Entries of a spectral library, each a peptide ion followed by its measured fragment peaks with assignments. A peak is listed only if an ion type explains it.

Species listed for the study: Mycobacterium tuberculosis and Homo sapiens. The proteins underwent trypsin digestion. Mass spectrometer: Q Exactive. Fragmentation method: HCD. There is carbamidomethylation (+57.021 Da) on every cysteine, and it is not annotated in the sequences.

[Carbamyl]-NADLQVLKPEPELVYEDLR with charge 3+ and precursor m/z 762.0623
101.071|196 [imm Q]
136.075|955 [imm Y]
158.055|547 [b1]
158.092|161 [y1-NH3]
175.119|482 [y1]
229.093|258 [b2]
288.202|999 [y2]
300.155|158 [internal ADL]
327.092|169 [b3-NH3]
340.185|150 [internal PEL]
341.217|158 [internal LQV]
344.119|698 [b3]
357.176|178 [internal DLQ]
457.205|227 [b4]
567.289|198 [y9(2+)]
585.262|128 [b5]
684.330|226 [b6]
695.333|540 [y5]
744.388|214 [y12(2+)]
794.400|354 [y6]
907.493|290 [y7]
1133.583|508 [y9]
1359.675|801 [y11]
Estimated probability: 90%